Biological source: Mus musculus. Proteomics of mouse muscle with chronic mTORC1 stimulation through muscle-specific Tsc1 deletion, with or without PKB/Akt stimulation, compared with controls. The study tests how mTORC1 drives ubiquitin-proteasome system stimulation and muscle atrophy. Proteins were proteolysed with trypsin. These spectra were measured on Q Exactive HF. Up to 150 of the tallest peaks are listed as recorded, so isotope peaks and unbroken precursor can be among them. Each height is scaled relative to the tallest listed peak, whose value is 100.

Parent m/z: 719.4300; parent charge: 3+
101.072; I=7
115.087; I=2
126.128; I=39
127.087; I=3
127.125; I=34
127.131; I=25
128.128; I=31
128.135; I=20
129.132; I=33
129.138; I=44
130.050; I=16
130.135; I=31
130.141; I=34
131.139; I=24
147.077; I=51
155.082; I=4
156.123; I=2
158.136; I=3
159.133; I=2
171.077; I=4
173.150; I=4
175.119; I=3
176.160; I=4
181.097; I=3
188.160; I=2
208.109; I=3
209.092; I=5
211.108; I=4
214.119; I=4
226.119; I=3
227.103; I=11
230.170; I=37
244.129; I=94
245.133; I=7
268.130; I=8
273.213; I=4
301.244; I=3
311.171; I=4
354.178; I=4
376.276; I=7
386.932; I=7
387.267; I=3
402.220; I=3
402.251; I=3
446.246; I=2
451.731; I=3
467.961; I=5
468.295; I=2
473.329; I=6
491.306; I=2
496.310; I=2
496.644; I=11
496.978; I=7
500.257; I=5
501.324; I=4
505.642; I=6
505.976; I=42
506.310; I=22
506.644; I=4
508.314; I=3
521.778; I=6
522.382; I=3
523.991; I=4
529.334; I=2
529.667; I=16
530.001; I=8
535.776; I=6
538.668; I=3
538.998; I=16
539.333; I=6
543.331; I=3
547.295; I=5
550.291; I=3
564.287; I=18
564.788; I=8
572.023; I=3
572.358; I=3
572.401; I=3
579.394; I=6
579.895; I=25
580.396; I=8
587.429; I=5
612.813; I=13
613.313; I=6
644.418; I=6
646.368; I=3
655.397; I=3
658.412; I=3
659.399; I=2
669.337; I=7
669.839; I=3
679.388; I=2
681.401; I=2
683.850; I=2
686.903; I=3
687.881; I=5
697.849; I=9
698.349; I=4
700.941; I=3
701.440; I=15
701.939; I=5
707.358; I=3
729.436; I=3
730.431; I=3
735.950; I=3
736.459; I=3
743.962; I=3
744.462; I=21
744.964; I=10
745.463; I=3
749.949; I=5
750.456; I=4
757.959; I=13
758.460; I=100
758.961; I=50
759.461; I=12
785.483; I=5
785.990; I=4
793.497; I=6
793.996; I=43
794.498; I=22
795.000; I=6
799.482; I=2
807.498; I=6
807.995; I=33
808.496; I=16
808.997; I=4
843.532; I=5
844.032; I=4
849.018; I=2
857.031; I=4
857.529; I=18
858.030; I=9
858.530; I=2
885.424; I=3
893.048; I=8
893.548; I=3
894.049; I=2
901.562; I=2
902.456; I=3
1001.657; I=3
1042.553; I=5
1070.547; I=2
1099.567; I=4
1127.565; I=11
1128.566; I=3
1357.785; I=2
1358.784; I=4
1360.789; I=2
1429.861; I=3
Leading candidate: (tmt)-K(tmt)VK(tmt)DENNVVAQPQ (high, 99%)
Formula: C86[13C]12H165N22[15N]3O28
Calculated mass: 2155.2570 Da
Bond coverage: 11 of 12
Protein's organism: Mus musculus
Residues the ladder does not order: V2-K3
Peak assignments: 147.08 = y1, 244.13 = y2, 587.43 = b1, 522.38 = b3++, 579.90 = b4++, 644.42 = b5++, 701.44 = b6++, 758.46 = b7++, 808.00 = b8++, 857.53 = b9++, 893.05 = b10++, 226.12 = y2-H2O, 227.10 = y2-NH3, 354.18 = y3-H2O, 749.95 = b7-NH3++, 799.48 = b8-NH3++, 849.02 = b9-NH3++, 214.12 = int NV, 572.36 = int VK(tmt)D, 101.07 = imm(Q), 230.17 = tag ion, 126.13 = tag reporter, 127.13 = tag reporter, 127.13 = tag reporter, 128.13 = tag reporter, 128.14 = tag reporter, 129.13 = tag reporter, 129.14 = tag reporter, 130.14 = tag reporter, 130.14 = tag reporter, 131.14 = tag reporter, 245.13 = y2 M+1, 580.40 = b4++ M+1, 701.94 = b6++ M+1, 750.46 = b7-NH3++ M+1, 758.96 = b7++ M+1, 759.46 = b7++ M+2, 808.50 = b8++ M+1, 809.00 = b8++ M+2, 858.03 = b9++ M+1, 858.53 = b9++ M+2, 893.55 = b10++ M+1, 894.05 = b10++ M+2